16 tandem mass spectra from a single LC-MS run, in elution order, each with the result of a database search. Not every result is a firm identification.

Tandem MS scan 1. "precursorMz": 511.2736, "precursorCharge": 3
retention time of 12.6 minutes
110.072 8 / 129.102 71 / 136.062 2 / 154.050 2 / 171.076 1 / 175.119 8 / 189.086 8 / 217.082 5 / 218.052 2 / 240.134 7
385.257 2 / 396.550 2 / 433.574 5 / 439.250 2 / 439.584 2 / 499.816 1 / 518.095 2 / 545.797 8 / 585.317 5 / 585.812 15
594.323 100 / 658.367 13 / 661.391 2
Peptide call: SEKPSTSHHRPLR [strong]
Theoretical neutral mass: 1530.8015 Da
Mass error: -1.7 ppm
Order not shown by the fragments: S1-E2, S5-R10, P11-L12
Marked peaks: y1 +R (175.119) | y3 +PL (385.257) | y9^2 (545.797) | y10^2 +P (594.323) | y10^3 (396.550) | y11^2 +K (658.367) | y11^3 (439.250) | b2 +SE (217.082) | y5-NH3 (661.391) | y10-H2O^2 (585.317) | y10-NH3^2 (585.812) | a2 (189.086) | imm(H) (110.072) | y11^3 13C (439.584)

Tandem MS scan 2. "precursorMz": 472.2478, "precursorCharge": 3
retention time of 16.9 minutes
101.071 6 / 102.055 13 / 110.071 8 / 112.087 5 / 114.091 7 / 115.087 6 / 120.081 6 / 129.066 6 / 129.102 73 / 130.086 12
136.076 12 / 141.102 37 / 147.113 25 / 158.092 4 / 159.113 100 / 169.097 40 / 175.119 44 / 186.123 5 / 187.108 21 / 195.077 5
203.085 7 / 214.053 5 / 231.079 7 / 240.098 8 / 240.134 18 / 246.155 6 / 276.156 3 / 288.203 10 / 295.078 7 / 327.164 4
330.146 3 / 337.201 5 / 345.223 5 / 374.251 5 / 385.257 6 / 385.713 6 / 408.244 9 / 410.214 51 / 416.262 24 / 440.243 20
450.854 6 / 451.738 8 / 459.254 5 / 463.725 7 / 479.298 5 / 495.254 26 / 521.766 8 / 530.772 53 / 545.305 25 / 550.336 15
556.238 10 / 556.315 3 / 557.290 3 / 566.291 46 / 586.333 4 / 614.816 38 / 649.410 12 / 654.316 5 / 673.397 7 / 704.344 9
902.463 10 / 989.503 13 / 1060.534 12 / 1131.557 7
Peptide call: SVPAASGGDKEAVAR [very strong]
Theoretical neutral mass: 1413.7212 Da
Mass error: +0.3 ppm
Order not shown by the fragments: S1-V2, G7-D9
Marked peaks: y1 +R (175.119) | y2 +A (246.155) | y3 +V (345.223) | y4 +A (416.262) | y5 +E (545.305) | y6 +K (673.397) | y6^2 (337.201) | y9 +GGD (902.463) | y9^2 (451.738) | y10 +S (989.503) | y10^2 (495.254) | y11 +A (1060.534) | y11^2 (530.772) | y12^2 +A (566.291) | y13^2 +P (614.816) | y13^3 (410.214) | b2 +SV (187.108) | y1-NH3 (158.092) | y7-H2O^2 (385.713) | y11-H2O^2 (521.766) | y12-H2O^2 (557.290) | b2-H2O (169.097) | a2 (159.113) | internal-PAA (240.134) | internal-PAAS (327.164) | imm(E) (102.055) | imm(R-NH3) (112.087)

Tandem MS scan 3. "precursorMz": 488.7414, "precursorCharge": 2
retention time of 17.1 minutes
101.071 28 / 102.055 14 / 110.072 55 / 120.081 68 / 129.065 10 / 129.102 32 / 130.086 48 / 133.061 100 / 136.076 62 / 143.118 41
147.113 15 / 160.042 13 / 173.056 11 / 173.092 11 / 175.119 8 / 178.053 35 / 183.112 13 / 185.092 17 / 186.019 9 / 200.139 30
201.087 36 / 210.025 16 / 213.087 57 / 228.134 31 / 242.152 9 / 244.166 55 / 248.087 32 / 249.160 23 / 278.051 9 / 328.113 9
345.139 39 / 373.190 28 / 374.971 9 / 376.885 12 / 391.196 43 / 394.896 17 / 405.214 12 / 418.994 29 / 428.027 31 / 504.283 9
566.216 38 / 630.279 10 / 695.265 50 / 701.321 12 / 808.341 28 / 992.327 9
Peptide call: QVYIQPDN [very strong]
Theoretical neutral mass: 975.4662 Da
Mass error: +2.1 ppm
Order not shown by the fragments: Q1-V2
Marked peaks: y1 +N (133.061) | y2 +D (248.087) | y3 +P (345.139) | b2 +QV (228.134) | b3 +Y (391.196) | b4 +I (504.283) | y3-NH3 (328.113) | b3-H2O (373.190) | a1 (101.071) | a2 (200.139) | internal-YIQ (405.214) | imm(Y) (136.076)

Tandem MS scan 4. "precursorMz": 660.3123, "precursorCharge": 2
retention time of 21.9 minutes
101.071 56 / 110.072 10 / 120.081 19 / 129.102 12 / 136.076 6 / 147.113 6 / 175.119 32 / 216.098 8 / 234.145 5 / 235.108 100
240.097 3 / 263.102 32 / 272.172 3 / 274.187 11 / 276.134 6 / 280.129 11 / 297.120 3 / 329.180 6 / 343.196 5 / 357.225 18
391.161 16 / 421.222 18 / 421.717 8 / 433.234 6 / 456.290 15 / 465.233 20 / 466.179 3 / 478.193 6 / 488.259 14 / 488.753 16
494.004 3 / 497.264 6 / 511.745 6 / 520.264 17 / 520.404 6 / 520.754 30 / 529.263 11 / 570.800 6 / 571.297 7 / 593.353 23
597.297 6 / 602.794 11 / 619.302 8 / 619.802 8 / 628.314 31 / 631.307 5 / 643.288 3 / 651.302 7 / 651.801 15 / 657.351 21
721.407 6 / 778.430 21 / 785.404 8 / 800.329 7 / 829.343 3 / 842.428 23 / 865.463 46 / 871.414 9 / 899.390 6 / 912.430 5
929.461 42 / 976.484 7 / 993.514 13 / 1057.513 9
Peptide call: DFQSGQHVM(ox)VR [very strong]
Theoretical neutral mass: 1318.6088 Da
Mass error: +0.9 ppm
Order not shown by the fragments: none
Marked peaks: y1 +R (175.119) | y2 +V (274.187) | y3 +M(ox) (421.222) | y5 +HV (657.351) | y5^2 (329.180) | y6 +Q (785.404) | y7 +G (842.428) | y7^2 (421.717) | y8 +S (929.461) | y8^2 (465.233) | y9 +Q (1057.513) | y9^2 (529.263) | y10^2 +F (602.794) | b2 +DF (263.102) | b3 +Q (391.161) | b4 +S (478.193) | b7 +GQH (800.329) | b8 +V (899.390) | y3-CH4SO (357.225) | y4-CH4SO (456.290) | y5-CH4SO (593.353) | y6-CH4SO (721.407) | y7-CH4SO (778.430) | y8-CH4SO (865.463) | y8-NH3 (912.430) | y8-CH4SO^2 (433.234) | y9-CH4SO (993.514) | y9-CH4SO^2 (497.264) | y9-NH3^2 (520.754) | y10-CH4SO^2 (570.800) | a2 (235.108) | precursor-CH4SO^2 (628.314) | precursor-H2O^2 (651.302) | precursor-NH3^2 (651.801) | internal-QS (216.098) | internal-FQ (276.134) | imm(Q) (101.071) | imm(H) (110.072) | imm(F) (120.081) | y10-CH4SO^2 13C (571.297)

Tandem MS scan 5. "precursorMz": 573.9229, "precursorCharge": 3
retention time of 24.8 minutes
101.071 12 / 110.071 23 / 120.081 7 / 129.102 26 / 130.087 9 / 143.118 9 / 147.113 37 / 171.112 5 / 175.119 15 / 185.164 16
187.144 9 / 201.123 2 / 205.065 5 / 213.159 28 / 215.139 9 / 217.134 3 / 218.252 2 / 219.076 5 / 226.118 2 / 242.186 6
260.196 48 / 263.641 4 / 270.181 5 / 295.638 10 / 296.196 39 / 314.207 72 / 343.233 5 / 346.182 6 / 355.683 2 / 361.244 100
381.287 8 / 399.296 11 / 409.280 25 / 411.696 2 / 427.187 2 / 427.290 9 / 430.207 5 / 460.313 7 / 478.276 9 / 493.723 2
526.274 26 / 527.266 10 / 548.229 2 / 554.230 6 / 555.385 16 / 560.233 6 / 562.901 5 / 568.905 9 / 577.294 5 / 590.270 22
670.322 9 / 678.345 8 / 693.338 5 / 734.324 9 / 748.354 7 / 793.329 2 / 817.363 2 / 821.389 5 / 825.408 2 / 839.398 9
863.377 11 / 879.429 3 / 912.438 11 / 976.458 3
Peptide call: FPQGPPSQM(ox)GSPM(ox)GNR [strong]
Theoretical neutral mass: 1718.7505 Da
Mass error: -2.1 ppm
Order not shown by the fragments: F1-G4, P5-Q8, G10-S11, P12-M13, G14-N15
Marked peaks: y1 +R (175.119) | y3 +GN (346.182) | y5 +PM(ox) (590.270) | y5^2 (295.638) | y7 +GS (734.324) | b4 (430.207) | b8 (839.398) | y5-CH4SO (526.274) | y5-CH4SO^2 (263.641) | y7-CH4SO (670.322) | y8-CH4SO (817.363) | b7-H2O (693.338) | b8-H2O (821.389) | a2 (217.134) | imm(Q) (101.071) | imm(F) (120.081)

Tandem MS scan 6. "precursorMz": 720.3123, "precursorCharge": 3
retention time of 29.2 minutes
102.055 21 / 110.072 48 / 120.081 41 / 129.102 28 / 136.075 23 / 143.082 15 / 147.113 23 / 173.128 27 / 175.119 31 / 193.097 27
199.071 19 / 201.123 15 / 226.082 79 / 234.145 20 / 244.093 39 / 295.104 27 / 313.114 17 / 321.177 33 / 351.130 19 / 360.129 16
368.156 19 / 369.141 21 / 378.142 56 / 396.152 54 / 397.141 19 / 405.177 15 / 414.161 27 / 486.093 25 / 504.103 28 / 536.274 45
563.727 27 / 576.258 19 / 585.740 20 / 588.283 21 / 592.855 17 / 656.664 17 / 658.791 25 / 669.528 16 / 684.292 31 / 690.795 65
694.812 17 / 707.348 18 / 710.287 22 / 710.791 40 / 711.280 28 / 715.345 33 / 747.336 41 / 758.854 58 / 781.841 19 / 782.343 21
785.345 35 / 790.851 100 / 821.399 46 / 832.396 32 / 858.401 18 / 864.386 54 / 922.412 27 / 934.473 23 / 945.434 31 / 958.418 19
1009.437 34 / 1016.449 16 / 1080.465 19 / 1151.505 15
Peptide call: ENSTFSINDAASHTSTM(ox)SSR [very strong]
Theoretical neutral mass: 2157.9233 Da
Mass error: -3.8 ppm
Order not shown by the fragments: E1-N2, S3-T4, N8-D9, T16-S19
Marked peaks: y1 +R (175.119) | y6 (684.292) | y7 +T (785.345) | y8 +H (922.412) | y9 +S (1009.437) | y10 +A (1080.465) | y11 +A (1151.505) | y11^2 (576.258) | y13^2 +ND (690.795) | y14^2 +I (747.336) | y15^2 +S (790.851) | y16^2 +F (864.386) | y18^2 +ST (958.418) | b2 +EN (244.093) | b15^2 (781.841) | y8-CH4SO (858.401) | y9-CH4SO (945.434) | y13-CH4SO^2 (658.791) | y15-CH4SO^2 (758.854) | y15-NH3^2 (782.343) | b2-H2O (226.082) | b3-H2O (313.114) | b4-H2O (414.161) | a1 (102.055) | internal-AA (143.082) | internal-SI-CO (173.128) | internal-SI (201.123) | imm(H) (110.072) | imm(F) (120.081)

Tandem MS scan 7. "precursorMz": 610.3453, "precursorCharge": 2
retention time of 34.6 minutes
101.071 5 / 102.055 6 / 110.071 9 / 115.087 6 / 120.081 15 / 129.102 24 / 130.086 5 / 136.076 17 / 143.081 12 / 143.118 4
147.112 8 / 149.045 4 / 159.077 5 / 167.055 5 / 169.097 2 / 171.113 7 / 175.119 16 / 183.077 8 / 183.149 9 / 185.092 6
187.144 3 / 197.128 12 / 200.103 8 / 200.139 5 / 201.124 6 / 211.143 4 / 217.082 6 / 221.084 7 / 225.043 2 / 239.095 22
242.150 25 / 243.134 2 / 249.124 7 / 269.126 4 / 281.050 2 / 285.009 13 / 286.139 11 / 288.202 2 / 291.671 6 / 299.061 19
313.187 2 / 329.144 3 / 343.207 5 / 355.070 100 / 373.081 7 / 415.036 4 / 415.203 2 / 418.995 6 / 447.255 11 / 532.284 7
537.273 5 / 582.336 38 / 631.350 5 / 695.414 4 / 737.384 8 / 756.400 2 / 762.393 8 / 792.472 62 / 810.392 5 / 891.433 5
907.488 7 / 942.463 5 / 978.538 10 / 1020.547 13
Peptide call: AAVADPIPAAPAR [very strong]
Theoretical neutral mass: 1218.6721 Da
Mass error: +3.3 ppm
Order not shown by the fragments: P8-A10, P11-A12
Marked peaks: y1 +R (175.119) | y3 +PA (343.207) | y6 +PAA (582.336) | y6^2 (291.671) | y7 +I (695.414) | y8 +P (792.472) | y10 +AD (978.538) | b2 +AA (143.081) | b3 +V (242.150) | b4 +A (313.187) | a2 (115.087) | internal-VAD (286.139)

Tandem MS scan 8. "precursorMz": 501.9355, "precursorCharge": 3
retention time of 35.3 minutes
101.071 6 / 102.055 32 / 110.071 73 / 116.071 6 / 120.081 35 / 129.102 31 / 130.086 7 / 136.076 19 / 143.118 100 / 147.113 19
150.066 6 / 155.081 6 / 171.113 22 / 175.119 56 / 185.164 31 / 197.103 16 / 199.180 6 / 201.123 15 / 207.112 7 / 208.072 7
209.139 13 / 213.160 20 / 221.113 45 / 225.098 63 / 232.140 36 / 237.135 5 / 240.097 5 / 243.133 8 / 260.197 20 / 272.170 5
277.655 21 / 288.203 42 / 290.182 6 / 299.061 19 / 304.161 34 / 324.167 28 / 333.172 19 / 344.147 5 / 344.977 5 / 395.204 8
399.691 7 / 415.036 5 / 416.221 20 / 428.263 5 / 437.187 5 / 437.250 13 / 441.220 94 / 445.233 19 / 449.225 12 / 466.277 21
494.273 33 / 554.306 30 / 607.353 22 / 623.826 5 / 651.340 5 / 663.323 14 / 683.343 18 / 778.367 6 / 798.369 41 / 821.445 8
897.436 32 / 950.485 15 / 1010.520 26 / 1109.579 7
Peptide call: GISHVIVDEIHER [very strong]
Theoretical neutral mass: 1502.7841 Da
Mass error: +0.4 ppm
Order not shown by the fragments: G1-I2
Marked peaks: y1 +R (175.119) | y2 +E (304.161) | y3 +H (441.220) | y3^2 (221.113) | y4 +I (554.306) | y4^2 (277.655) | y5 +E (683.343) | y6 +D (798.369) | y6^2 (399.691) | y7 +V (897.436) | y7^2 (449.225) | y8 +I (1010.520) | y9 +V (1109.579) | y10^2 +H (623.826) | y10^3 (416.221) | y11^3 +S (445.233) | b2 +GI (171.113) | b4 +SH (395.204) | b5 +V (494.273) | b6 +I (607.353) | b8 +VD (821.445) | b9 +E (950.485) | y5-H2O^2 (333.172) | a2 (143.118) | a5 (466.277) | internal-VI-CO (185.164) | internal-SH-CO (197.103) | internal-IS (201.123) | internal-HV-CO (209.139) | internal-VI (213.160) | internal-SH (225.098) | internal-HV (237.135) | internal-EI (243.133) | internal-SHV (324.167) | internal-VDE (344.147) | internal-ISHV (437.250) | imm(E) (102.055) | imm(H) (110.071)

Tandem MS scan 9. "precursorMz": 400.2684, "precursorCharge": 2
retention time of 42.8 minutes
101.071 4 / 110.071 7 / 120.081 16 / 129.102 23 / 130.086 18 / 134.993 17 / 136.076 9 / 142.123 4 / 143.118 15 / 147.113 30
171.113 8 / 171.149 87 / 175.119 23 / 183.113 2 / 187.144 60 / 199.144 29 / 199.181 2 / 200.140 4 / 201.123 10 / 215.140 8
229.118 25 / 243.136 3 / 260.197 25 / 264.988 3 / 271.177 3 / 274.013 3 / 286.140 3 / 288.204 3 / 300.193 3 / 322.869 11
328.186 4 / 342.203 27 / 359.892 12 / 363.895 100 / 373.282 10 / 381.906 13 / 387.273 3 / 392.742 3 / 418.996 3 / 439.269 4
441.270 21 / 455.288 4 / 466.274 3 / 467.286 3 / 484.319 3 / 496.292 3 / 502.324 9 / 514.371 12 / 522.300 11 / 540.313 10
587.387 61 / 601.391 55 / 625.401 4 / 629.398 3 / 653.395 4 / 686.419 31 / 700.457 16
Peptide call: VVVELLK [moderate]; or VVVEIIK [very weak]
I/L variants: identical fragment masses.
Marked peaks (first sequence): y1 +K (147.113) | y2 +L (260.197) | y3 +L (373.282) | y4 +E (502.324) | y5 +V (601.391) | y6 +V (700.457) | b2 +VV (199.144) | y1-H2O (129.102) | y1-NH3 (130.086) | a2 (171.149) | internal-VVE (328.186) | internal-VEL (342.203) | internal-VVEL (441.270) | internal-VELL (455.288)

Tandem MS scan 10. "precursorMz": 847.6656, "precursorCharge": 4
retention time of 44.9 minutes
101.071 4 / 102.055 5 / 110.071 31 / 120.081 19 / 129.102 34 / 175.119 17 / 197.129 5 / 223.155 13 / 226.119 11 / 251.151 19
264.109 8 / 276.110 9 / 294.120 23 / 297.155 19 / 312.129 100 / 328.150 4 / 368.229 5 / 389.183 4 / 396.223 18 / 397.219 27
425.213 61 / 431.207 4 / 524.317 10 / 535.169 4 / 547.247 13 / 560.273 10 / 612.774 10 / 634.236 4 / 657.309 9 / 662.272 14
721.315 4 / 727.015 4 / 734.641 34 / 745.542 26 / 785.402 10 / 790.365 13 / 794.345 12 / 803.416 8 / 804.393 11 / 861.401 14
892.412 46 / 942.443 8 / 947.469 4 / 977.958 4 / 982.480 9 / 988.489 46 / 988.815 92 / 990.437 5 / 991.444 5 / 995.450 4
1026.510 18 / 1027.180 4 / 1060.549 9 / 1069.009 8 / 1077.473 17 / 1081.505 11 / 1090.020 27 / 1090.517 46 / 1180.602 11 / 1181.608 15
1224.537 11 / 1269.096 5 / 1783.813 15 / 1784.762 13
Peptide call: SSHLPTEVTEKPQAVPVSFEFSEAKDENER [very strong]
Theoretical neutral mass: 3386.6266 Da
Mass error: +2.0 ppm
Order not shown by the fragments: S1-H3, P5-V8, T9-E10, P12-V15, P16-V17, S18-E20, E27-E29
Marked peaks: y1 +R (175.119) | y4 +ENE (547.247) | y5 +D (662.272) | y6 +K (790.365) | y7 +A (861.401) | y7^2 (431.207) | y8 +E (990.437) | y9 +S (1077.473) | y10 +F (1224.537) | y10^2 (612.774) | y13^2 +SFE (794.345) | y15 +PV (1783.813) | y15^2 (892.412) | y19^2 (1090.020) | y19^3 (727.015) | y22^2 +TEK (1269.096) | y26^3 (988.489) | b3 +SSH (312.129) | b4 +L (425.213) | b10 (1081.505) | b3-H2O (294.120) | a4 (397.219) | internal-VP (197.129) | internal-HL-CO (223.155) | internal-PQ (226.119) | internal-HL (251.151) | internal-PQA (297.155) | internal-PTE (328.150) | internal-PQAV (396.223) | internal-PVSFE (560.273) | internal-PTEVTE (657.309) | imm(Q) (101.071) | imm(E) (102.055) | imm(H) (110.071) | imm(F) (120.081) | y26^3 13C (988.815) | y8 13C (991.444) | y19^2 13C (1090.517)

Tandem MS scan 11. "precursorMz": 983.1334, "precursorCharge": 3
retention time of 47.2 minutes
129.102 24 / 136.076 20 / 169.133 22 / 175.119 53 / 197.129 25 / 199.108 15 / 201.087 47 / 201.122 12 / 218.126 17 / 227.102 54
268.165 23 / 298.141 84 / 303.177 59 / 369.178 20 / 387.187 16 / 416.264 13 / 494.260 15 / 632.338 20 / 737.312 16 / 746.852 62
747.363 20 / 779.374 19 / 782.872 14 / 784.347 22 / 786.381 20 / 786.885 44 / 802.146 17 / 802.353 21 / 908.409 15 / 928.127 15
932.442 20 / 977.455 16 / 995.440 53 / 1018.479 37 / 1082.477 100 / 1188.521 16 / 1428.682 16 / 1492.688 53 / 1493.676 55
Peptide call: AEAESGLGSPTSTPVAPEALSSEM(ox)SELGAR [strong]
Theoretical neutral mass: 2946.3764 Da
Mass error: +0.7 ppm
Order not shown by the fragments: A1-E2, A3-S9, P10-T13, P14-A16, P17-L20, S25-E26, G28-A29
Marked peaks: y1 +R (175.119) | y3 +GA (303.177) | y4 +L (416.264) | y6 +SE (632.338) | y7 +M(ox) (779.374) | y8 +E (908.409) | y9 +S (995.440) | y10 +S (1082.477) | y14 (1492.688) | y14^2 (746.852) | b2 +AE (201.087) | b9 (802.353) | b13 (1188.521) | y10-CH4SO (1018.479) | b9-H2O (784.347) | precursor-NH3^3 (977.455) | internal-PV-CO (169.133) | internal-PV (197.129) | internal-PT (199.108) | internal-LS (201.122) | internal-PE (227.102) | internal-PVA (268.165) | internal-APE (298.141) | internal-APEA (369.178) | internal-ESGL (387.187) | internal-PVAPE (494.260)

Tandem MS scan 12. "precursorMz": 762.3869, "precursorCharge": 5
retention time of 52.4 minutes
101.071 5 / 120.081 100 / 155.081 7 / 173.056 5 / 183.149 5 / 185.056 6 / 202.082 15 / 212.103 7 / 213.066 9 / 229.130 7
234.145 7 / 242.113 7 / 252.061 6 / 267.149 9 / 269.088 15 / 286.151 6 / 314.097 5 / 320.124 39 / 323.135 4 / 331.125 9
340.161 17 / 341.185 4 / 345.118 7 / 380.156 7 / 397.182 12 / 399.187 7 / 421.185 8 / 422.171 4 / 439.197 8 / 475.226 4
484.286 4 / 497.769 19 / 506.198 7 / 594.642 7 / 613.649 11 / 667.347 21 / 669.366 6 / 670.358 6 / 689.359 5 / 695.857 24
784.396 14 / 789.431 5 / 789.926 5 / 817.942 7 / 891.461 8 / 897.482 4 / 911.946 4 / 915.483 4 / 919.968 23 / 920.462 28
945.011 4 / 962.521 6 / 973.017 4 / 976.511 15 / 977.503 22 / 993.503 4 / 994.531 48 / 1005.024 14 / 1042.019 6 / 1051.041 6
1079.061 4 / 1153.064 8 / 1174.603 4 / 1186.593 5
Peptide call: GDFFPPERPQQLPHGLGGIGM(ox)GLGPGGQPIDANHLSK [strong]
Theoretical neutral mass: 3806.8951 Da
Mass error: +0.8 ppm
Order not shown by the fragments: G1-D2, F4-G20, M21-G22, P25-Q28, A32-N33, H34-L35, S36-K37
Marked peaks: y2 +SK (234.145) | y4 +HL (484.286) | y6 +AN (669.366) | y7 +D (784.396) | y8 +I (897.482) | y9 +P (994.531) | y9^2 (497.769) | y13^2 (667.347) | y14^2 +G (695.857) | b2 +GD (173.056) | b3 +F (320.124) | b20^2 (1051.041) | b22^2 +M(ox)G (1153.064) | y9-NH3 (977.503) | internal-GP (155.081) | internal-GPG (212.103) | internal-ER (286.151) | internal-PGGQ (340.161) | imm(Q) (101.071) | imm(F) (120.081)

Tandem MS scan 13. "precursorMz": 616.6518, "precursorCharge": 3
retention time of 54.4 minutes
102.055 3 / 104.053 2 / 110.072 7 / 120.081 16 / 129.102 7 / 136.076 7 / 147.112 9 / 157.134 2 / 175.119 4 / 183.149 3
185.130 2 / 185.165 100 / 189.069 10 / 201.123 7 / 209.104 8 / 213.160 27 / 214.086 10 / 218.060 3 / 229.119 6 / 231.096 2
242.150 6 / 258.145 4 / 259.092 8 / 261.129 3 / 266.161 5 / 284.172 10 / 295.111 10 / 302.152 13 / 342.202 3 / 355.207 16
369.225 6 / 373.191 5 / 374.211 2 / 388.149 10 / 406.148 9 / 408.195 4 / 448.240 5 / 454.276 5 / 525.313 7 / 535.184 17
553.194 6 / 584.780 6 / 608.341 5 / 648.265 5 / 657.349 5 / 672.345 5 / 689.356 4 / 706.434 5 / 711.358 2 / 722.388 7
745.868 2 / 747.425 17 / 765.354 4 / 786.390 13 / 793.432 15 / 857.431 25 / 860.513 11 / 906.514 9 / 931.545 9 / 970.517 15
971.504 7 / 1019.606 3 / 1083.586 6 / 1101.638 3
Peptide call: LVEEFM(ox)LLANM(ox)AVAHK [very strong]
Theoretical neutral mass: 1846.9321 Da
Mass error: +0.8 ppm
Order not shown by the fragments: L1-V2, F5-M6
Marked peaks: y1 +K (147.112) | y2 +H (284.172) | y3 +A (355.207) | y4 +V (454.276) | y5 +A (525.313) | y6 +M(ox) (672.345) | y7 +N (786.390) | y8 +A (857.431) | y9 +L (970.517) | y10 +L (1083.586) | y12^2 +FM(ox) (689.356) | b2 +LV (213.160) | b3 +E (342.202) | b6 +EFM(ox) (765.354) | y1-H2O (129.102) | y2-H2O (266.161) | y8-CH4SO (793.432) | y9-CH4SO (906.514) | y12-CH4SO^2 (657.349) | a2 (185.165) | internal-LA-CO (157.134) | internal-LA (185.130) | internal-VE-CO (201.123) | internal-AH (209.104) | internal-VE (229.119) | internal-EE-CO (231.096) | internal-AVA (242.150) | internal-EE (259.092) | internal-M(ox)L (261.129) | internal-FM(ox) (295.111) | internal-M(ox)LL (374.211) | internal-FM(ox)L (408.195) | internal-EEFM(ox) (553.194) | imm(E) (102.055) | imm(M) (104.053) | imm(H) (110.072) | imm(F) (120.081)

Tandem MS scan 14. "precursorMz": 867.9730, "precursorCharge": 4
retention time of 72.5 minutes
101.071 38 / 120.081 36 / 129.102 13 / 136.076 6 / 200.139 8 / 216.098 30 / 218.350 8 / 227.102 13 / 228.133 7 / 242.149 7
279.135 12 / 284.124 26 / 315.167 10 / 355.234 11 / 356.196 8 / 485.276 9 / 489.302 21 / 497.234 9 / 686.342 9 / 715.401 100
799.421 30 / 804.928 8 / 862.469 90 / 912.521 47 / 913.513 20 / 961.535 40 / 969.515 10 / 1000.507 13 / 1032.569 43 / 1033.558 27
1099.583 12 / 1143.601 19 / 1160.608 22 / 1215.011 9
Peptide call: IKQDSNLIGPEGGVLSSTVVSQVQAVFPEGALTK [strong]
Theoretical neutral mass: 3467.8512 Da
Mass error: +3.4 ppm
Order not shown by the fragments: I1-D4, S5-N6, G9-S16, S17-Q24, P28-E29, G30-K34
Marked peaks: y5 (489.302) | y7 +PE (715.401) | y8 +F (862.469) | y9 +V (961.535) | y10 +A (1032.569) | b4 (485.276) | b6 +SN (686.342) | b7 +L (799.421) | b8 +I (912.521) | b16^2 (804.928) | y1-H2O (129.102) | y11-NH3 (1143.601) | internal-NL-CO (200.139) | internal-SQ (216.098) | internal-PE (227.102) | internal-NL (228.133) | internal-GAL (242.149) | internal-GPE (284.124) | internal-SNL (315.167) | imm(Q) (101.071) | imm(F) (120.081)

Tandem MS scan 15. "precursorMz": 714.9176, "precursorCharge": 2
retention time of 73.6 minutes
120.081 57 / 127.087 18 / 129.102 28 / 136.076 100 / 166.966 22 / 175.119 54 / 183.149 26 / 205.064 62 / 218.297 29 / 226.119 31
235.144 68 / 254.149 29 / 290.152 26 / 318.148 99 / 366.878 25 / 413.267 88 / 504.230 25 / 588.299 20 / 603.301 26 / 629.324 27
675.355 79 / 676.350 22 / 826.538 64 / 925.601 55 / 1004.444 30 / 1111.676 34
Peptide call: M(ox)GLWVTAPIALLK [strong]
Theoretical neutral mass: 1427.8210 Da
Mass error: -0.3 ppm
Order not shown by the fragments: M1-G2, T6-K13
Marked peaks: y8 (826.538) | y9 +V (925.601) | y10 +W (1111.676) | b2 +M(ox)G (205.064) | b3 +L (318.148) | b4 +W (504.230) | b5 +V (603.301) | y1-H2O (129.102) | b3-CH4SO (254.149) | a3 (290.152)

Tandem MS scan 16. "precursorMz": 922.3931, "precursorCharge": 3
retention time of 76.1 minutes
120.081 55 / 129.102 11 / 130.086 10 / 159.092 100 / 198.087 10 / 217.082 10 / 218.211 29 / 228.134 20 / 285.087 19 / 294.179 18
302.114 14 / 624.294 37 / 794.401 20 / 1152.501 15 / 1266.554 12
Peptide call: WDEDSFFGLWDTNDDQGLNSEFK [strong]
Theoretical neutral mass: 2764.1565 Da
Mass error: +0.3 ppm
Order not shown by the fragments: W1-D2, E3-T12, D14-Q16, G17-L18, N19-E21, F22-K23
Marked peaks: y2 +FK (294.179) | y5 +NSE (624.294) | y7 +GL (794.401) | y10 +DDQ (1152.501) | y11 +N (1266.554) | b2 +WD (302.114) | y1-H2O (129.102) | y1-NH3 (130.086) | internal-DT (217.082) | internal-LN (228.134) | imm(F) (120.081) | imm(W) (159.092)

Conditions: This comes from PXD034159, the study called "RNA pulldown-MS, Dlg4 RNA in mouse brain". The sample material stems from Mus musculus. Conditions of this sample: material: brain lysate; extract: RNA pulldown eluate (biotin elution). Digestion was done with trypsin. Which instrument? Q Exactive HF.